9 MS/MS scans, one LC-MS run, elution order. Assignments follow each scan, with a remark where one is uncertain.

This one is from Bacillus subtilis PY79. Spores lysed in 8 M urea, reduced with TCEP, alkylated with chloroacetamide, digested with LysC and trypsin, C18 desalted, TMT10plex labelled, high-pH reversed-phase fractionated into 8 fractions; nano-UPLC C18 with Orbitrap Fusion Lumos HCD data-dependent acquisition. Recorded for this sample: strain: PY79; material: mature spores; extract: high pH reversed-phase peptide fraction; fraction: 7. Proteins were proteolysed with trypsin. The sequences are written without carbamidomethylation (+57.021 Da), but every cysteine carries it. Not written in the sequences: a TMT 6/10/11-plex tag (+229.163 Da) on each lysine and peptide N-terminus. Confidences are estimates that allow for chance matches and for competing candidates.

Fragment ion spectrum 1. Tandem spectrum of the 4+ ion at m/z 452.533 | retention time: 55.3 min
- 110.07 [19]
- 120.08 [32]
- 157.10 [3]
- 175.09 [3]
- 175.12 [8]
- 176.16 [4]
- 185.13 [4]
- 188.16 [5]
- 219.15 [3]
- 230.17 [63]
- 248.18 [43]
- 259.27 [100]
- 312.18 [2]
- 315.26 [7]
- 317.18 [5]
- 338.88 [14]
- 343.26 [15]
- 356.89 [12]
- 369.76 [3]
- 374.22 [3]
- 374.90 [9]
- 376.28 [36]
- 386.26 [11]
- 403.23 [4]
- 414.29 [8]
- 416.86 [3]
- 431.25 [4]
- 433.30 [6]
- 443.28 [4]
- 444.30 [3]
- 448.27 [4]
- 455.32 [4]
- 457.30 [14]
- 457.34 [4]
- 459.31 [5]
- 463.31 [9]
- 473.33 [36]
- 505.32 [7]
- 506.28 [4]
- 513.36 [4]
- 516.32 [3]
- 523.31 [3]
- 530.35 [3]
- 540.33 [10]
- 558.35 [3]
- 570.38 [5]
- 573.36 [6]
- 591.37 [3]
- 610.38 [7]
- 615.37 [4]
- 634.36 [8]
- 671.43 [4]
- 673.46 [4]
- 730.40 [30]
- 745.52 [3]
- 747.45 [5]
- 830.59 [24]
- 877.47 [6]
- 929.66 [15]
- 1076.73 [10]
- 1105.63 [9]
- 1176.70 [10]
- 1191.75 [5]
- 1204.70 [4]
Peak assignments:
* 376.28 = y1
* 473.33 = y2
* 830.59 = y3
* 929.66 = y4
* 1076.73 = y5
* 1191.75 = y6
* 343.26 = b1
* 457.30 = b2
* 558.35 = b3
* 615.37 = b4
* 730.40 = b5
* 877.47 = b6
* 455.32 = y2-H2O
* 540.33 = b3-H2O
* 315.26 = a1
* 530.35 = a3
* 120.08 = imm(F)
* 230.17 = cleaved tag
Ranking:
1. INTGDFVKPK with an M+1 precursor | 0.99
Modifications: only the fixed ones
Bond coverage: 9 of 9
Neutral mass: 1806.103 Da (M+1 peak)
Residues whose order the peaks leave open: none

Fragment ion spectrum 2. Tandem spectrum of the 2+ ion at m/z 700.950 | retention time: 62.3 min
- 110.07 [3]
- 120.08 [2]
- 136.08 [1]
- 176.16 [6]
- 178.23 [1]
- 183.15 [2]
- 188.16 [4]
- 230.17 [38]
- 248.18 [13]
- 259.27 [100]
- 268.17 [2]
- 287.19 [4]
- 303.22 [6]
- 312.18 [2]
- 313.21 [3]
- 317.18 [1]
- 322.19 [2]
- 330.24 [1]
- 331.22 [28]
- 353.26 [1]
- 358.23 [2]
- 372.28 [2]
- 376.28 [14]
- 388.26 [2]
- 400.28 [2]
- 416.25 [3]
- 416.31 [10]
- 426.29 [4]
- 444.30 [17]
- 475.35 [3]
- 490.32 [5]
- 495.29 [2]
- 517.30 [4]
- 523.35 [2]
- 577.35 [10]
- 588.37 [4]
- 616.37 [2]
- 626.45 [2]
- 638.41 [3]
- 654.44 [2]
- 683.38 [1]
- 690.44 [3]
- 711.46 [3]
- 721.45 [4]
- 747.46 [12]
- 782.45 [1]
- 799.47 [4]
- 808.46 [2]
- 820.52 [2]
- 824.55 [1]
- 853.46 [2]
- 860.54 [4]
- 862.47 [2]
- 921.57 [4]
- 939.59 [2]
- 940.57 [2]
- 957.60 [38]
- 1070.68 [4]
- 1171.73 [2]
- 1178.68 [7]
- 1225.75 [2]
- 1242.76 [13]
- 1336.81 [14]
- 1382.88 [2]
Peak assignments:
* 376.28 = y1
* 490.32 = y2
* 577.35 = y3
* 690.44 = y4
* 747.46 = y5
* 860.54 = y6
* 957.60 = y7
* 1070.68 = y8
* 331.22 = b1
* 444.30 = b2
* 654.44 = b4
* 711.46 = b5
* 824.55 = b6
* 939.59 = y7-H2O
* 940.57 = y7-NH3
* 426.29 = b2-H2O
* 523.35 = b3-H2O
* 303.22 = a1
* 416.31 = a2
* 626.45 = a4
* 268.17 = internal PLG
* 230.17 = cleaved tag
Ranking:
1. TIPLGLSNK | 0.99
Modifications: only the fixed ones
Bond coverage: 8 of 8
Neutral mass: 1399.885 Da
Residues whose order the peaks leave open: none

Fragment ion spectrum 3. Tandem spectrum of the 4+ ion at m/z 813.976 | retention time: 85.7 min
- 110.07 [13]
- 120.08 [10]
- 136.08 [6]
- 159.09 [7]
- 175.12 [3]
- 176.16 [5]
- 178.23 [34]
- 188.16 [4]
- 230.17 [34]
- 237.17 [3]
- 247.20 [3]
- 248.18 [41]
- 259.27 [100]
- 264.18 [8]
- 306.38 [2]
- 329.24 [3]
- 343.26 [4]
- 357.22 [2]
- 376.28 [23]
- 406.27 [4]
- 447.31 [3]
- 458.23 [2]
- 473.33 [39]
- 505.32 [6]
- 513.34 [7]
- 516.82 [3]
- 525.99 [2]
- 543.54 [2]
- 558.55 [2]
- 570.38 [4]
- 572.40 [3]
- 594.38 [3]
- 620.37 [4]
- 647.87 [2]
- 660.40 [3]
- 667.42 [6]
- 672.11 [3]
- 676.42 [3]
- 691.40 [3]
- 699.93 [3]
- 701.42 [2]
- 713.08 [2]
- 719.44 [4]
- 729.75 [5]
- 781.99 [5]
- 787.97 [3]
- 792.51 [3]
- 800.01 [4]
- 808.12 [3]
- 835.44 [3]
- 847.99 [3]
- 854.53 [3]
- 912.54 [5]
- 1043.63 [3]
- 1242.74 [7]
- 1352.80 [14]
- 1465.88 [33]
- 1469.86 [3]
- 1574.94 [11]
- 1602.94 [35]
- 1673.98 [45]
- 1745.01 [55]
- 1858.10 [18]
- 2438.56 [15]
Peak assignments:
* 376.28 = y1
* 473.33 = y2
* 237.17 = y2++
* 572.40 = y3
* 329.24 = b1
* 1352.80 = b8
* 1465.88 = b9
* 1602.94 = b10
* 1673.98 = b11
* 1745.01 = b12
* 1858.10 = b13
* 691.40 = b15+++
* 1574.94 = a10
* 110.07 = imm(H)
* 120.08 = imm(F)
* 136.08 = imm(Y)
* 230.17 = cleaved tag
Ranking:
1. VDEHKLTALHAALVN[+0.9840]GGAFLYVPK with an M+1 precursor | 0.70
2. VDEHKLTALHAALVNGGAFLYVPK with an M+2 precursor | 0.20
Either deamidation, or the instrument picked a heavier isotope.
Neutral mass: 3251.875 Da (M+1 peak)

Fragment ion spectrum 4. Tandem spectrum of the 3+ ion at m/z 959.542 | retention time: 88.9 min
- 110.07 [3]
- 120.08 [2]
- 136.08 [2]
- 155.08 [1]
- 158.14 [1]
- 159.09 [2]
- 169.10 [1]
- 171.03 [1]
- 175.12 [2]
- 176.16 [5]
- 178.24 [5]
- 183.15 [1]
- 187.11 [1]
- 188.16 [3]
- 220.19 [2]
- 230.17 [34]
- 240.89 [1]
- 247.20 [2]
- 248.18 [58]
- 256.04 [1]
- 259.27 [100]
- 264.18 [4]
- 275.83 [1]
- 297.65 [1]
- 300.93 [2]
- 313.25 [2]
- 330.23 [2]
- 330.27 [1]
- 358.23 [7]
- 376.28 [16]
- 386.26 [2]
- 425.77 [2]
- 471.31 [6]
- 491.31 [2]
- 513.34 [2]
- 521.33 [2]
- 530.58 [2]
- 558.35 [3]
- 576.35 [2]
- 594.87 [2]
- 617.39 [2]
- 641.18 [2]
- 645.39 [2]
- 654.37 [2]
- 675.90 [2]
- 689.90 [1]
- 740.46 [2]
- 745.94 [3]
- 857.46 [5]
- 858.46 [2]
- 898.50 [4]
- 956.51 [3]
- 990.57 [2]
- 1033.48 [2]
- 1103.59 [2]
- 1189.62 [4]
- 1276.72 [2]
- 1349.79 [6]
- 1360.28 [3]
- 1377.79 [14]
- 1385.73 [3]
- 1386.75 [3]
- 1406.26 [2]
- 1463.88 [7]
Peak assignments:
* 376.28 = y1
* 491.31 = y2
* 654.37 = y3
* 898.50 = y5
* 1189.62 = y8
* 1385.73 = y10
* 358.23 = b1
* 471.31 = b2
* 558.35 = b3
* 645.39 = b4
* 857.46 = b6
* 1377.79 = b8
* 745.94 = b9++
* 330.23 = a1
* 617.39 = a4
* 1349.79 = a8
* 120.08 = imm(F)
* 136.08 = imm(Y)
* 230.17 = cleaved tag
Ranking:
1. QISSPDYKLPVSFGPFYDK with an M+1 precursor | 0.90
Modifications: only the fixed ones
Bond coverage: 12 of 18
Neutral mass: 2875.604 Da (M+1 peak)
Residues whose order the peaks leave open: P5-D6, Y7-K8, P10-V11, S12-G14, P15-F16

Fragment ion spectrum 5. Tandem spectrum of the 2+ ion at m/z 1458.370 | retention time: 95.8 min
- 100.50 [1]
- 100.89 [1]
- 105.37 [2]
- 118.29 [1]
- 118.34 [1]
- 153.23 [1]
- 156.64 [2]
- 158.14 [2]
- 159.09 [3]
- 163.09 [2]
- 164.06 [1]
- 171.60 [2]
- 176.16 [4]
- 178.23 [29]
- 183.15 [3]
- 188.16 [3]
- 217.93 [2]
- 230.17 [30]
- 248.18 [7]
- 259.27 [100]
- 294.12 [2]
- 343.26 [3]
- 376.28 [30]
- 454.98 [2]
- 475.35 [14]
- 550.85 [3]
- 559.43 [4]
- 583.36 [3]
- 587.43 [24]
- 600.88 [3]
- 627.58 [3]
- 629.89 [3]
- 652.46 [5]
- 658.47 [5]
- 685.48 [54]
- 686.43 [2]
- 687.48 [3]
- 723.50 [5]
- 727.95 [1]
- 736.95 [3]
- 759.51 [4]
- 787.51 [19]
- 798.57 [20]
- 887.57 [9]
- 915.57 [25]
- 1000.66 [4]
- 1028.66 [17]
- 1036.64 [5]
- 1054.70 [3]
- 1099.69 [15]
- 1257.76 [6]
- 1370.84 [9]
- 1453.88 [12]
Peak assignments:
* 376.28 = y1
* 475.35 = y2
* 685.48 = y4
* 798.57 = y5
* 587.43 = b1
* 658.47 = b2
* 787.51 = b3
* 915.57 = b4
* 1028.66 = b5
* 1099.69 = b6
* 1257.76 = b8
* 1370.84 = b9
* 1453.88 = b10-H2O
* 559.43 = a1
* 759.51 = a3
* 887.57 = a4
* 1000.66 = a5
* 159.09 = imm(W)
* 230.17 = cleaved tag
Ranking:
1. KAEQIATGLTVGSWTDLPLVK with an M+1 precursor | 0.99
Modifications: only the fixed ones
Bond coverage: 12 of 20
Neutral mass: 2914.725 Da (M+1 peak)
Residues whose order the peaks leave open: T7-G8, T10-D16, P18-L19

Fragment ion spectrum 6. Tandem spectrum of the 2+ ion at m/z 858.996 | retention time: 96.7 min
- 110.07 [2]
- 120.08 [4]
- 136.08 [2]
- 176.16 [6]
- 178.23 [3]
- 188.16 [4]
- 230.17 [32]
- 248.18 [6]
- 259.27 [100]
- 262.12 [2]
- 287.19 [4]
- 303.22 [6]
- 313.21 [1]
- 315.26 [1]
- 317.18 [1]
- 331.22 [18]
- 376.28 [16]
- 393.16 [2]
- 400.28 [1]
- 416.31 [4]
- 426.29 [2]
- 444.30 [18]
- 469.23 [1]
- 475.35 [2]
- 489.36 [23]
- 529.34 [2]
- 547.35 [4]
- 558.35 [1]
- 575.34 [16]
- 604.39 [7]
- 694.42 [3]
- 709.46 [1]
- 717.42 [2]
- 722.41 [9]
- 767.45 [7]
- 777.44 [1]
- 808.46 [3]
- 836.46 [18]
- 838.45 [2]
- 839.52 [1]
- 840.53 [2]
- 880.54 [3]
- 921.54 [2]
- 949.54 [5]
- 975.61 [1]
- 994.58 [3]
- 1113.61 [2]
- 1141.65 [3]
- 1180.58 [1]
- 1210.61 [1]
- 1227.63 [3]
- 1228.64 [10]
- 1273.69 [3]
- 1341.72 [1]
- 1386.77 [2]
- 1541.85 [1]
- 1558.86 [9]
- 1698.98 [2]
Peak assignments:
* 376.28 = y1
* 489.36 = y2
* 604.39 = y3
* 767.45 = y4
* 880.54 = y5
* 994.58 = y6
* 1141.65 = y7
* 331.22 = b1
* 444.30 = b2
* 575.34 = b3
* 722.41 = b4
* 836.46 = b5
* 949.54 = b6
* 1227.63 = b8
* 426.29 = b2-H2O
* 1210.61 = b8-NH3
* 303.22 = a1
* 416.31 = a2
* 547.35 = a3
* 694.42 = a4
* 808.46 = a5
* 921.54 = a6
* 262.12 = internal FN
* 393.16 = internal MFN
* 120.08 = imm(F)
* 136.08 = imm(Y)
* 230.17 = cleaved tag
* 1228.64 = b8 iso1
Ranking:
1. TLMFNIYDLK with an M+1 precursor | 0.99
Modifications: only the fixed ones
Bond coverage: 9 of 9
Neutral mass: 1715.977 Da (M+1 peak)
Residues whose order the peaks leave open: none

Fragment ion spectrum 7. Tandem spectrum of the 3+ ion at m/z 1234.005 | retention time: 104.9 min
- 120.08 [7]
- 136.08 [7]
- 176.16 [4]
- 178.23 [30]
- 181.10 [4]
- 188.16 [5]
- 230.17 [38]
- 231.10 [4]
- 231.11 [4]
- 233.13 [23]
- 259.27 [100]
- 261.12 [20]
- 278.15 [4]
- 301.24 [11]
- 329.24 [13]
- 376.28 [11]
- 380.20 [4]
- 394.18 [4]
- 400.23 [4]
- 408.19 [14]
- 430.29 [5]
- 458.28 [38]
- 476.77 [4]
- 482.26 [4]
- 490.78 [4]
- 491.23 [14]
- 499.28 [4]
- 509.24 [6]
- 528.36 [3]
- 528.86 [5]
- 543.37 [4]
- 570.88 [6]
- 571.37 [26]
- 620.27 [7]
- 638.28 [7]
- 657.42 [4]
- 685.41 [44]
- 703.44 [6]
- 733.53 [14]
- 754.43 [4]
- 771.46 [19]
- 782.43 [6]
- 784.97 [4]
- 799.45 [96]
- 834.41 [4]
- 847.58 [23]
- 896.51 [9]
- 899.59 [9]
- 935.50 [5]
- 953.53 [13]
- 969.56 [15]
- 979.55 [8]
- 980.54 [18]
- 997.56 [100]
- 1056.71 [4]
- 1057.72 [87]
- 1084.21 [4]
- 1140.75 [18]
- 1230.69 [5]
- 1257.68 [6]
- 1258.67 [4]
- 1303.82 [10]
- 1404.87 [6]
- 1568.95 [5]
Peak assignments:
* 376.28 = y1
* 733.53 = y2
* 847.58 = y3
* 1057.72 = y5
* 329.24 = b1
* 458.28 = b2
* 571.37 = b3
* 685.41 = b4
* 799.45 = b5
* 896.51 = b6
* 997.56 = b7
* 1257.68 = b9
* 1140.75 = y6-CH4SO
* 1303.82 = y7-CH4SO
* 1404.87 = y8-CH4SO
* 782.43 = b5-NH3
* 979.55 = b7-H2O
* 980.54 = b7-NH3
* 301.24 = a1
* 430.29 = a2
* 543.37 = a3
* 657.42 = a4
* 771.46 = a5
* 969.56 = a7
* 231.10 = internal TE
* 233.13 = internal PY-CO
* 261.12 = internal PY
* 408.19 = internal PYF
* 509.24 = internal TPYF
* 638.28 = internal PYFTE
* 120.08 = imm(F)
* 136.08 = imm(Y)
* 230.17 = cleaved tag
Ranking:
1. VELNNPTPYFTELTAFYTYM[+15.9949]PINKK with an M+2 precursor | 0.99
Modifications: oxidation on M20
Bond coverage: 12 of 24
Neutral mass: 3698.993 Da (M+2 peak)
Residues whose order the peaks leave open: P8-Y9, F10-M20, P21-I22

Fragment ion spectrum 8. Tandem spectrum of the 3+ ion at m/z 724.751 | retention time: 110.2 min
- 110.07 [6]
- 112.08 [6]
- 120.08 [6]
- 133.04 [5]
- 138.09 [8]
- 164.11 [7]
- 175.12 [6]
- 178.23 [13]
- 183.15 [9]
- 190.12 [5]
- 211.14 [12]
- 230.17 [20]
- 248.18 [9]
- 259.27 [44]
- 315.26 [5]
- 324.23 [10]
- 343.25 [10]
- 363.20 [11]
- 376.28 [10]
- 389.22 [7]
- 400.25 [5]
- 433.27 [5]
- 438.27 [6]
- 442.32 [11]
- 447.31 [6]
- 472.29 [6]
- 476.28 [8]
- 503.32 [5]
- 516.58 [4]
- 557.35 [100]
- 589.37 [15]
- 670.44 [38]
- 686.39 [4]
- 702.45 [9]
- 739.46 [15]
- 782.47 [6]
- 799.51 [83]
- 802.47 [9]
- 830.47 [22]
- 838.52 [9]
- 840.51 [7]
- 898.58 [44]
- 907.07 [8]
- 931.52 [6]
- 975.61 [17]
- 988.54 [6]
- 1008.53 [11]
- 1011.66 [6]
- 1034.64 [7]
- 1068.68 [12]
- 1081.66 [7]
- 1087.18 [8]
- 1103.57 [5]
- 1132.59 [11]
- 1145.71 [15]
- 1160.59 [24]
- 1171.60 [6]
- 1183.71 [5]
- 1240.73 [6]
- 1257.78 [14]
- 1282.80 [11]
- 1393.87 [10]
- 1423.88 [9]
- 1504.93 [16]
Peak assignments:
* 175.12 = y1
* 363.20 = y3
* 476.28 = y4
* 589.37 = y5
* 702.45 = y6
* 799.51 = y7
* 400.25 = y7++
* 898.58 = y8
* 1011.66 = y9
* 1068.68 = y10
* 1183.71 = y11
* 1240.73 = y12
* 343.25 = b1
* 442.32 = b2
* 557.35 = b3
* 670.44 = b4
* 830.47 = b5
* 931.52 = b6
* 988.54 = b7
* 1103.57 = b8
* 1160.59 = b9
* 782.47 = y7-NH3
* 315.26 = a1
* 802.47 = a5
* 1132.59 = a9
* 183.15 = internal PL-CO
* 211.14 = internal PL
* 324.23 = internal PLL
* 133.04 = imm(C(cam))
* 230.17 = cleaved tag
Ranking:
1. IVDLCTGN[+0.9840]GIVPLLLSTR with an M+1 precursor | 0.90
Modifications: deamidation on N8
Bond coverage: 16 of 17
Neutral mass: 2171.231 Da (M+1 peak)
Residues whose order the peaks leave open: S16-T17

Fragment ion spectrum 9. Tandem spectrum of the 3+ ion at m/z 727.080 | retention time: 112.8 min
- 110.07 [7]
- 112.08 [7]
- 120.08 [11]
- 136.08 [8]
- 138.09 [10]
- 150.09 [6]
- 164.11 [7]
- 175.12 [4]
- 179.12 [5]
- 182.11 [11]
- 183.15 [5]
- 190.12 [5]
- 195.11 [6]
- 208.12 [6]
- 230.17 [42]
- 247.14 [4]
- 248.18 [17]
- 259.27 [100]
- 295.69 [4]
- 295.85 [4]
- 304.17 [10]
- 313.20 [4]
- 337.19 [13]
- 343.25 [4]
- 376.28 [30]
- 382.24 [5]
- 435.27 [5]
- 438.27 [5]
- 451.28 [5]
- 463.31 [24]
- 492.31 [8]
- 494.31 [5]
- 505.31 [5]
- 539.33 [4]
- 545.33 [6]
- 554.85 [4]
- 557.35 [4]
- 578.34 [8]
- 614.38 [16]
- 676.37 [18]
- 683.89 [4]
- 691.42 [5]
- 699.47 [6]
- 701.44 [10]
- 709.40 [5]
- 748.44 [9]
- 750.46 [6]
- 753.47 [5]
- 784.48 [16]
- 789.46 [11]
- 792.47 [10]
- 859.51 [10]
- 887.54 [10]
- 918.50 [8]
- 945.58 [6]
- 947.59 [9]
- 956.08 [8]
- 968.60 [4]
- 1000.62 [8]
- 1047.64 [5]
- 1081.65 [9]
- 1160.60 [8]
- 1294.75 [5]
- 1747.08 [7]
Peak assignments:
* 376.28 = y1
* 463.31 = y2
* 578.34 = y3
* 691.42 = y4
* 792.47 = y5
* 545.33 = b3
* 676.37 = b4
* 789.46 = b5
* 918.50 = b6
* 1160.60 = b9
* 887.54 = y6-H2O
* 1000.62 = y7-H2O
* 230.17 = cleaved tag
Ranking:
1. MLAMLENAGLITLDSK with an M+1 precursor | 0.98
Modifications: only the fixed ones
Bond coverage: 10 of 15
Neutral mass: 2178.218 Da (M+1 peak)
Residues whose order the peaks leave open: M1-A3, N7-G9